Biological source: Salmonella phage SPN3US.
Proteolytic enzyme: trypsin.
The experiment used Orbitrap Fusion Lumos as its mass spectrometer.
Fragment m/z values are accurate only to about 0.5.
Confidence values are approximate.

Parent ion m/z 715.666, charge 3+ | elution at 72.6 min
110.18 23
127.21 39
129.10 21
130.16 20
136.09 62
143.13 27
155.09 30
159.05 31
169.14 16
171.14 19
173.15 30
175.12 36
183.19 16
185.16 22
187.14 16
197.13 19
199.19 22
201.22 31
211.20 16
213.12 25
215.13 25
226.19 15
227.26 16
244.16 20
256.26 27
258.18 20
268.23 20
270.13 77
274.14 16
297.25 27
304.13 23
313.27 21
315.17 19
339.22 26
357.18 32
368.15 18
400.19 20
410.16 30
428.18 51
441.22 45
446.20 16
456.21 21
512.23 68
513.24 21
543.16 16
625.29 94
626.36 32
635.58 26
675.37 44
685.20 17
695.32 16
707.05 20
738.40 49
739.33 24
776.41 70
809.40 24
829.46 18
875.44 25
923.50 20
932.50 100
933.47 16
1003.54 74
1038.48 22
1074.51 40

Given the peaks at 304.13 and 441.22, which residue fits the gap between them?
The separation is 137.09, consistent with histidine (H) at residue mass 137.06.

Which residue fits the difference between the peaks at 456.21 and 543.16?
The peaks are 86.95 apart, matching serine (S) with residue mass 87.03.

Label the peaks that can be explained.
ion	m/z
y1	175.12
y2	304.13
y3	441.22
y4	512.23
y5	625.29
y5²⁺	313.27
y6	738.40
y7	809.40
y8	923.50
y9	1038.48
y11²⁺	635.58
b2	155.09
b3	270.13
b4	456.21
b5	543.16
a2	127.21
b7-H2O or b13-H2O²⁺	695.32
imm H	110.18
imm Y	136.09
imm W	159.05
y4 13C	513.24
y5 13C	626.36
y6 13C	739.33

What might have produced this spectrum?
GPDWSGIYAC[Carbamidomethyl]DNAILAHER
Probability correct: 99%

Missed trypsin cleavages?
None were missed.

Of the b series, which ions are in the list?
b2, b3, b4 and b5.

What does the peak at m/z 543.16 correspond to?
m/z 543.16 corresponds to b5, i.e. the first 5 residues (GPDWS), charge 1+.

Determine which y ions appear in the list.
y1, y2, y3, y4, y5, y6, y7, y8, y9 and y11.